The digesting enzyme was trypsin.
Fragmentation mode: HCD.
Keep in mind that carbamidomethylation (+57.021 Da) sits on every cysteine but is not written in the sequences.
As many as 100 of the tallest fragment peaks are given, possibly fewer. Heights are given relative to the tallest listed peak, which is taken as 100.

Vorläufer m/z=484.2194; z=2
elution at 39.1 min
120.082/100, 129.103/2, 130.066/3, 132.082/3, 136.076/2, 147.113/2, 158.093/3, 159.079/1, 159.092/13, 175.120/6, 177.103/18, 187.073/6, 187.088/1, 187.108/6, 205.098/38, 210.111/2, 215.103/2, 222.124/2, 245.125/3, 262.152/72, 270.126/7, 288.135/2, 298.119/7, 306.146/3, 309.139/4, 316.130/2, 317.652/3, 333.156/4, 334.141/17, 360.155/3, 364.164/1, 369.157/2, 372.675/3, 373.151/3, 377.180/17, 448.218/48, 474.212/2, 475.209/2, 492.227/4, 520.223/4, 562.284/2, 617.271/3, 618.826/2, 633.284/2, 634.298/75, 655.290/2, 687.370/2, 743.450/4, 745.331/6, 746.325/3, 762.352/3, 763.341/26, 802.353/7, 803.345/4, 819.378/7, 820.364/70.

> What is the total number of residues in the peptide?
A total of 8 residues.

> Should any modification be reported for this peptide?
Yes, record deamidation on Q3.

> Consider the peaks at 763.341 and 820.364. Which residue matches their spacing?
The peaks are 57.023 apart, matching glycine (G) with residue mass 57.021.

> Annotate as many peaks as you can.
175.120 is y1 +R; 262.152 is y2 +S; 377.180 is y3 +D; 448.218 is y4 +A; 634.298 is y5 +W; 317.652 is y5^2+; 763.341 is y6 +Q[+0.9840]; 820.364 is y7 +G; 205.098 is b2 +FG; 334.141 is b3 +Q[+0.9840]; 520.223 is b4 +W; 158.093 is y1-NH3; 245.125 is y2-NH3; 360.155 is y3-NH3; 617.271 is y5-NH3; 309.139 is y5-NH3^2+; 745.331 is y6-H2O; 802.353 is y7-H2O; 187.088 is b2-H2O; 316.130 is b3-H2O; 177.103 is a2; 306.146 is a3; 492.227 is a4; 475.209 is p-H2O^2+; 159.079 is internal GQ[+0.9840]-CO; 187.073 is internal GQ[+0.9840]; 373.151 is internal GQ[+0.9840]W; 120.082 is Imm-F; 159.092 is Imm-W

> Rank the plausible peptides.
FGQ[+0.9840]WADSR
Conf.: 0.99

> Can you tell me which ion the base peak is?
It is Imm-F at m/z 120.082: the immonium ion of phenylalanine.